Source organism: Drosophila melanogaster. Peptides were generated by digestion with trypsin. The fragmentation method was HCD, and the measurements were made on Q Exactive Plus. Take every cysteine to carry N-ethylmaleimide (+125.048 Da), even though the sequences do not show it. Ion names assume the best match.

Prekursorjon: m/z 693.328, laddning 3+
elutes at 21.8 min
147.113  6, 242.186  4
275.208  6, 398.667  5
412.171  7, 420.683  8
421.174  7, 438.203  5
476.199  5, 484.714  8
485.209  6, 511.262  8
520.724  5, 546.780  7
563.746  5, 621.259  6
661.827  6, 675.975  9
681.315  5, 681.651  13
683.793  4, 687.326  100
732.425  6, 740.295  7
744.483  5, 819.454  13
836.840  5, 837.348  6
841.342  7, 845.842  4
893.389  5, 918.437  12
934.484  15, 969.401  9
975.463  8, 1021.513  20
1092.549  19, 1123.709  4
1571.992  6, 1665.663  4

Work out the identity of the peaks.
147.113 y1 +K | 275.208 y2 +K | 732.425 y6 | 819.454 y7 +S | 934.484 y8 +D | 1021.513 y9 +S | 511.262 y9(2+) | 1092.549 y10 +A | 546.780 y10(2+) | 918.437 y16(2+) | 975.463 y17(2+) +N | 845.842 b15(2+) | 740.295 b6-NH3 | 841.342 b7-NH3 | 420.683 b7-H2O(2+) | 421.174 b7-NH3(2+) | 969.401 b8-NH3 | 484.714 b8-H2O(2+) | 485.209 b8-NH3(2+) | 520.724 b9-NH3(2+) | 563.746 b10-H2O(2+) | 621.259 b11-H2O(2+) | 836.840 b15-H2O(2+) | 893.389 b16-H2O(2+) | 687.326 precursor-H2O(3+) | 242.186 int(LK) | 837.348 b15-H2O(2+) iso1

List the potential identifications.
1) QNEDRNTQASDSSEQLKK: 0.99

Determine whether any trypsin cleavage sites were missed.
Total missed: 2 (after R5 and K17).

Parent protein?
Golgin-245 (Golgin245, Q9W1R3), residues 420 to 437.